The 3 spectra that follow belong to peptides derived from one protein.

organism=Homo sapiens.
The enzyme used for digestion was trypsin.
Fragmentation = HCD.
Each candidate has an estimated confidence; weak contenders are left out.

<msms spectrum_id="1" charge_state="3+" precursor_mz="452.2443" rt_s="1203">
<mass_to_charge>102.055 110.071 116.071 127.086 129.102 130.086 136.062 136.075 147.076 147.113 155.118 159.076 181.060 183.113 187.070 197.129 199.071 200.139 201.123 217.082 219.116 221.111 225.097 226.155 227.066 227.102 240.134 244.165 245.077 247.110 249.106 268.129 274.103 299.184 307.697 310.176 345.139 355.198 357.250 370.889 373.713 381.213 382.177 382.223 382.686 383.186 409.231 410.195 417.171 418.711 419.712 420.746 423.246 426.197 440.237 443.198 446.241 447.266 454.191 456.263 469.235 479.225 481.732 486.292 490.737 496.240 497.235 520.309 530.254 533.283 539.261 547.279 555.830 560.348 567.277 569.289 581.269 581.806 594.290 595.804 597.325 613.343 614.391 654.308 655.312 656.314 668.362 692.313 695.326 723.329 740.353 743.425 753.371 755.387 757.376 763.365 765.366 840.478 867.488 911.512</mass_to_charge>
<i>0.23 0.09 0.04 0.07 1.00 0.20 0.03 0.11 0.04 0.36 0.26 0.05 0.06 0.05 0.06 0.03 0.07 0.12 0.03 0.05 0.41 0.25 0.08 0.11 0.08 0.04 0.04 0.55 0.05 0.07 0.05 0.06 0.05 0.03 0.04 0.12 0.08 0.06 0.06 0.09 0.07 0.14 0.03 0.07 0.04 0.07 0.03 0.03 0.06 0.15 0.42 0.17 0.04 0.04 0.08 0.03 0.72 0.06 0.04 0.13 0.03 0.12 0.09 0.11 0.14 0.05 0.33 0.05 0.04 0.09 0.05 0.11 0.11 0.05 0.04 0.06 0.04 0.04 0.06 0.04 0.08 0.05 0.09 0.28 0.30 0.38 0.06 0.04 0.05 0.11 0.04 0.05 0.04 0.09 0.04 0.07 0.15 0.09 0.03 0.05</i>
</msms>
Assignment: EDAKAPEKEIPK
Reliability: 0.99
Also possible: none found
Explained peaks:
147.11 y1
244.17 y2
357.25 y3
486.29 y4
614.39 y5
307.70 y5 2+
743.43 y6
840.48 y7
420.75 y7 2+
911.51 y8
456.26 y8 2+
520.31 y9 2+
555.83 y10 2+
370.89 y10 3+
613.34 y11 2+
409.23 y11 3+
245.08 b2
129.10 y1-H2O
130.09 y1-NH3
226.16 y2-H2O
299.18 y5-NH3 2+
227.07 b2-H2O
426.20 b4-H2O
497.24 b5-H2O
594.29 b6-H2O
723.33 b7-H2O
490.74 b9-H2O 2+
547.28 b10-H2O 2+
595.80 b11-H2O 2+
102.06 a1
217.08 a2
446.24 prec-H2O 3+
355.20 internal PEK
597.33 internal PEKEI
Probably co-isolated: M(+15.99)VSADAYK (2+), giving b2 247.11, y2 310.18, y3 381.21, y4 496.24, y5 567.28, y6 654.31

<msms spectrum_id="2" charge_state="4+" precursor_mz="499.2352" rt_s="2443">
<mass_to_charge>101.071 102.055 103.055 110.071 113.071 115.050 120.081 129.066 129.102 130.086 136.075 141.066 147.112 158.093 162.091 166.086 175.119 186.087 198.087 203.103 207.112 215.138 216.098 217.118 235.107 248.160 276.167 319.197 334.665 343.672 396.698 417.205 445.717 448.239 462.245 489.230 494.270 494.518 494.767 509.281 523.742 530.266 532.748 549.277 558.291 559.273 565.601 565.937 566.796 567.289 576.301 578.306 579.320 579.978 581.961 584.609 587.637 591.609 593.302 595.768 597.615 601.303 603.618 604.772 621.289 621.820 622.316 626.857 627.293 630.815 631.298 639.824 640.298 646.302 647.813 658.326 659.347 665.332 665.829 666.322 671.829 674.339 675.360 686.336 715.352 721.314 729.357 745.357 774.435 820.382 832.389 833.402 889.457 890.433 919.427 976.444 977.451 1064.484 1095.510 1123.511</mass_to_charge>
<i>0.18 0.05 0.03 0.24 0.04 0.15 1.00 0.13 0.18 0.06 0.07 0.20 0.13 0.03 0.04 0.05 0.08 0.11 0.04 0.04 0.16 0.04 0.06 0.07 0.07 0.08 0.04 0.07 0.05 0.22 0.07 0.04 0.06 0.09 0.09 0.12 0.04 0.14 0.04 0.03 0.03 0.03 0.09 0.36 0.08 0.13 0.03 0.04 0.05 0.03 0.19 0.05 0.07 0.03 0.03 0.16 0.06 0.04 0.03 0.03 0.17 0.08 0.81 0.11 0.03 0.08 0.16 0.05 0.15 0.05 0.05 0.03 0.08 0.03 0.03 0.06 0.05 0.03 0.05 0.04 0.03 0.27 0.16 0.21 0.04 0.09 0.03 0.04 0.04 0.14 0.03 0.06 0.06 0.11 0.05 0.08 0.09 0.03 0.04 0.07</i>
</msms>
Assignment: GGAGGTRSAAGSSSGFHSWTR
Reliability: 0.99
Also possible: none found
Explained peaks:
175.12 y1
276.17 y2
462.25 y3
549.28 y4
686.34 y5
343.67 y5 2+
833.40 y6
417.21 y6 2+
890.43 y7
445.72 y7 2+
977.45 y8
489.23 y8 2+
1064.48 y9
532.75 y9 2+
604.77 y11 2+
640.30 y12 2+
565.60 y16 3+
584.61 y17 3+
603.62 y18 3+
627.29 y19 3+
646.30 y20 3+
115.05 b2
186.09 b3
715.35 b9
334.67 y5-H2O 2+
523.74 y9-H2O 2+
595.77 y11-H2O 2+
631.30 y12-H2O 2+
158.09 a3
101.07 internal GA-CO
129.07 internal GA
198.09 internal GGT-H2O
216.10 internal GGT
110.07 immonium H
120.08 immonium F
565.94 y16 3+ M+1

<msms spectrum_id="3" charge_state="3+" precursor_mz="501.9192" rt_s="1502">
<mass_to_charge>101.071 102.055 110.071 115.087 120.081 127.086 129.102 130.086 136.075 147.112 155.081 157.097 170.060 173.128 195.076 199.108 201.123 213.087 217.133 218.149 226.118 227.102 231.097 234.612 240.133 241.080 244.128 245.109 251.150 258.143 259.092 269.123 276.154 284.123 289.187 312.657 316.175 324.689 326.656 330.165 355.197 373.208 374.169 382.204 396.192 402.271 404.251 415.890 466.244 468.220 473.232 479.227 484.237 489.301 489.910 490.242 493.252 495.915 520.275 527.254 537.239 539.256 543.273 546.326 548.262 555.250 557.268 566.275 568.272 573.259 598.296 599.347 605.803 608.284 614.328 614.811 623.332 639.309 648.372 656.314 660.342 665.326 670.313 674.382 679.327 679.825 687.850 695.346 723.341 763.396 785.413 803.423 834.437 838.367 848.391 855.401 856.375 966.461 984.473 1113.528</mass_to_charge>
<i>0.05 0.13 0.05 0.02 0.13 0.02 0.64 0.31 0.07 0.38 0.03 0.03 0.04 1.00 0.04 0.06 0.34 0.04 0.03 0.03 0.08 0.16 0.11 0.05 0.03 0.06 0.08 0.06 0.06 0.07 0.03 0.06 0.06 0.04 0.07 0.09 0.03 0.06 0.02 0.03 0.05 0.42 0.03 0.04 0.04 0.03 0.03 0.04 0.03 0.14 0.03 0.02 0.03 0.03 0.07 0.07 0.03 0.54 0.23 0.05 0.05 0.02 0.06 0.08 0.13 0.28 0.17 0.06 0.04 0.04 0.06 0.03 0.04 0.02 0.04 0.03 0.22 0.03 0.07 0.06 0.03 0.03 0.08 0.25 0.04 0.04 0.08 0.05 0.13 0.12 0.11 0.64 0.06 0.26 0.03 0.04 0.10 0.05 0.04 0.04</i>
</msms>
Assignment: EEARSPADKFPEK
Reliability: 0.99
Also possible: none found
Explained peaks:
147.11 y1
276.15 y2
373.21 y3
520.28 y4
648.37 y5
324.69 y5 2+
763.40 y6
382.20 y6 2+
834.44 y7
466.24 y8 2+
623.33 y11 2+
415.89 y11 3+
687.85 y12 2+
259.09 b2
573.26 b5
670.31 b6
856.38 b8
984.47 b9
566.28 b10 2+
614.81 b11 2+
679.33 b12 2+
129.10 y1-H2O
130.09 y1-NH3
258.14 y2-H2O
355.20 y3-H2O
316.18 y5-NH3 2+
614.33 y11-H2O 2+
241.08 b2-H2O
468.22 b4-H2O
234.61 b4-H2O 2+
555.25 b5-H2O
326.66 b6-H2O 2+
723.34 b7-H2O
838.37 b8-H2O
966.46 b9-H2O
1113.53 b10-H2O
557.27 b10-H2O 2+
605.80 b11-H2O 2+
102.06 a1
231.10 a2
495.92 prec-H2O 3+
199.11 internal PE-CO
227.10 internal PE
244.13 internal DK
284.12 internal PAD
374.17 internal FPE
120.08 immonium F
679.83 b12 2+ M+1

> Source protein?
Neurofilament heavy polypeptide (NEFH, P12036).

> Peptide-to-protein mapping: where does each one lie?
GGAGGTRSAAGSSSGFHSWTR (32-52), EEARSPADKFPEK (772-784), EDAKAPEKEIPK (805-816).

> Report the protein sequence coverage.
Residue count: 46 covered of 1020 total (5%).